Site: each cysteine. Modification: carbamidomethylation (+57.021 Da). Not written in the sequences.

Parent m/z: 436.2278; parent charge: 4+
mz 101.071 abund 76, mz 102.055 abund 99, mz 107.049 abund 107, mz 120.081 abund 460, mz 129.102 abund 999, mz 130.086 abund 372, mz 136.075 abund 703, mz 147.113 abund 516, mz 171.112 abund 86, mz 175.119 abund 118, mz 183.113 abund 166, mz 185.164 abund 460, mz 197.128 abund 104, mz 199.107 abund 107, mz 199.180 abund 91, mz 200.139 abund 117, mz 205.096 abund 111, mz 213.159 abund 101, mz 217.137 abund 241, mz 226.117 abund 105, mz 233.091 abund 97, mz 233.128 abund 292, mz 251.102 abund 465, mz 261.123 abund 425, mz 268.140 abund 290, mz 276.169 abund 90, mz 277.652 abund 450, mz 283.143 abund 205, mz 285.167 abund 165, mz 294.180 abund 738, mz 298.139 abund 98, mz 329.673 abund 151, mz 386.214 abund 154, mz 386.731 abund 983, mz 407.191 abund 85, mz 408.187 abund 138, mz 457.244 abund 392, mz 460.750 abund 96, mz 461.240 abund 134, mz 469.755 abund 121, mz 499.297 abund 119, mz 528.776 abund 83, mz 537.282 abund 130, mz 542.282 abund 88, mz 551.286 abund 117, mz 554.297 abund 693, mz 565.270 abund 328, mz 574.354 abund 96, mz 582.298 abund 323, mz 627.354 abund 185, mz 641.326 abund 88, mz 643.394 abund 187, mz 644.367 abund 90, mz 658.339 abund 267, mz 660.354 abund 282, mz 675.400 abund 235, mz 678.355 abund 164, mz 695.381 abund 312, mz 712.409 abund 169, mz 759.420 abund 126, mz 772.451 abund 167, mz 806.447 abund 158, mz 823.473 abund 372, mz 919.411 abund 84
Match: QRPAEIKDYSPYFK - near certain
Modifications: none; Molecular formula: C81H120N20O23; Mass error: -0.8 ppm; Intensity explained: 64%; Bond coverage: 10 of 13; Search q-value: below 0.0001; From protein: Keratin, type I cytoskeletal 14 (KRT14, P02533); Species: Homo sapiens; Neutral mass: 1740.882 Da; Order not fixed by the main ion series: Q1-R2, P3-E5
What each peak is:
  101.07 a1
  102.06 immonium E
  120.08 immonium F
  129.10 y1-H2O
  130.09 y1-NH3
  136.08 immonium Y
  147.11 y1
  233.09 int YS-H2O
  233.13 int PY-CO
  251.10 int YS
  261.12 int PY
  268.14 b2-NH3
  276.17 y2-H2O
  277.65 y4 2+
  285.17 b2
  294.18 y2
  298.14 int PAE
  407.19 int KDY
  457.24 y3
  460.75 b8-H2O 2+
  461.24 b8-NH3 2+
  469.76 b8 2+
  542.28 b9-H2O 2+
  551.29 b9 2+
  554.30 y4
  565.27 b5-NH3
  582.30 b5
  641.33 y5
  678.36 b6-NH3
  695.38 b6
  806.45 b7-NH3
  823.47 b7
  919.41 y7

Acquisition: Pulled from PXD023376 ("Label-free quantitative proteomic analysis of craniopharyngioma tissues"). Organism of origin: Homo sapiens. Sample details: material: tumor tissue; clinical group: papillary craniopharyngioma. Peptides were generated by digestion with trypsin. Acquisition: HCD on Q Exactive Plus.